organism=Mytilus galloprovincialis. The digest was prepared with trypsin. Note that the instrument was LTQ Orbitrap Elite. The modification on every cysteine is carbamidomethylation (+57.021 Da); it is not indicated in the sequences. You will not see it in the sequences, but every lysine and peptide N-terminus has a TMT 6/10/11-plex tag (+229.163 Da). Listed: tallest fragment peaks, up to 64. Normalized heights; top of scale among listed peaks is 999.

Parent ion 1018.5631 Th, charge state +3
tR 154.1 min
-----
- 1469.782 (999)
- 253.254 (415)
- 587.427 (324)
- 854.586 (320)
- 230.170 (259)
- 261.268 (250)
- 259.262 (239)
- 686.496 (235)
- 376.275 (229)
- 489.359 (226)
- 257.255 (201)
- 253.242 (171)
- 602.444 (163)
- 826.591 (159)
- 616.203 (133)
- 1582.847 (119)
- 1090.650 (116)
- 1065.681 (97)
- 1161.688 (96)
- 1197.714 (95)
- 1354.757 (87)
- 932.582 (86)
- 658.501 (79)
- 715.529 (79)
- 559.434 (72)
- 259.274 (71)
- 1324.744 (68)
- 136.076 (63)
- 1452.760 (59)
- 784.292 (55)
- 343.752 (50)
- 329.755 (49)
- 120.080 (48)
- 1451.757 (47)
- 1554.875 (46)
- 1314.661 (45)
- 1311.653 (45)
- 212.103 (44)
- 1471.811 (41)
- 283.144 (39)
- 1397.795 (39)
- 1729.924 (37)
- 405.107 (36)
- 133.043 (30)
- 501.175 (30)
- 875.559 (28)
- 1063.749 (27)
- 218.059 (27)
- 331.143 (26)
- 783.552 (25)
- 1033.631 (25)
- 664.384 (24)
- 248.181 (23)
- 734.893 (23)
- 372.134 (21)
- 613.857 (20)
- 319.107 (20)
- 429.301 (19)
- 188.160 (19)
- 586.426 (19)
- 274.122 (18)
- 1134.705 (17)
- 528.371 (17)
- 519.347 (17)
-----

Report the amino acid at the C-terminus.
K (lysine).

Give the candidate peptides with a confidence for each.
KVPAPNCEDIFYAGTGCLLLK
Estimated confidence: secure, 99%
Other contenders: none

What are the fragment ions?
immonium F 120.080 | immonium C(cam) 133.043 | immonium Y 136.076 | PN internal 212.103 | GC internal 218.059 | intact tag 230.170 | CL internal 274.122 | TGC internal 319.107 | GCL internal 331.143 | b2++ 343.752 | PNC internal 372.134 | y1 376.275 | CED internal 405.107 | y2 489.359 | PNCE internal 501.175 | a1 559.434 | b1 587.427 | y3 602.444 | PNCED internal 616.203 | a2 658.501 | b2 686.496 | y4 715.529 | b3 783.552 | a4 826.591 | b4 854.586 | y5 875.559 | y6 932.582 | y7 1033.631 | b6 1065.681 | y8 1090.650 | y9 1161.688 | y10 1324.744 | b8 1354.757 | b9-NH3 1452.760 | b9 1469.782 | y11 1471.811 | b11 1729.924

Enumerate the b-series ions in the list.
b1, b2, b3, b4, b6, b8, b9 and b11.